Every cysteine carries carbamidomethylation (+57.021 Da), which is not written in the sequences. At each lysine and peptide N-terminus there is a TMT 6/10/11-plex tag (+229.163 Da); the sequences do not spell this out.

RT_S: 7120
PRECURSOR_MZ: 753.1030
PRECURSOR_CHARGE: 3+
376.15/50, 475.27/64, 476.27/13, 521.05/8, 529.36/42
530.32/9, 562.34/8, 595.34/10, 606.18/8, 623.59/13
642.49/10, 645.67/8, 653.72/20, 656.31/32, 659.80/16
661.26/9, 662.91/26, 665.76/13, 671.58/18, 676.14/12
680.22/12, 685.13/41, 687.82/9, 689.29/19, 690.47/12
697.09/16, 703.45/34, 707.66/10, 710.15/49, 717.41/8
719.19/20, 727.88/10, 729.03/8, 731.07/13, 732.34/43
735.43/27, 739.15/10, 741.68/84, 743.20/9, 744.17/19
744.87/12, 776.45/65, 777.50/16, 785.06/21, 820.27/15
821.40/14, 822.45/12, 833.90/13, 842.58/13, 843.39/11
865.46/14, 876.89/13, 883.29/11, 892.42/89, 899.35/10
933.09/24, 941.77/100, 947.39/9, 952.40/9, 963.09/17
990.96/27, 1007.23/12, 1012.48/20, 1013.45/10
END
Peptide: LSVPCILGQNGISDVVK
Probability correct: 0.99
Other candidates: none close
Modifications: only the fixed ones
Elemental formula: C94[13C]8H175N23[15N]2O29S
Monoisotopic mass: 2256.2917 Da
Share of listed intensity explained: 54%
Cleavages seen: 10 of 16
From protein: L-lactate dehydrogenase A chain (Ldha, P06151)
Protein positions: 289-305
Species: Mus musculus
Measured neutral mass: 2256.287 Da
Termini: one end was not made by the enzyme
Stretches of unproven order: L1-V3, P4-I6, G8-N10
Labelled peaks: b16²⁺ (941.77), b15²⁺ (892.42), b12²⁺ (741.68), y5 (776.45), y2 (475.27), y1 (376.15), b12-H2O²⁺ (732.34), b3 (529.36), b11²⁺ (685.13), b10²⁺ (656.31), b13²⁺ (785.06), b7 (1012.48), y4 (689.29), y5 isotope (777.50), b14²⁺ (842.58), y10²⁺ (623.59), y2 isotope (476.27), b7 isotope (1013.45), b6 (899.35), b3 isotope (530.32)

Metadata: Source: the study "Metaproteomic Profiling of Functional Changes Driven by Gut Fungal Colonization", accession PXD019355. Sample origin: Mus musculus. Experimental condition: material: jejunal tissue. Peptides were produced with trypsin as the protease. The peptide ions were fragmented by CID; the mass spectrometer was Orbitrap Fusion Lumos. Expect fragment mass errors of up to 0.5 m/z.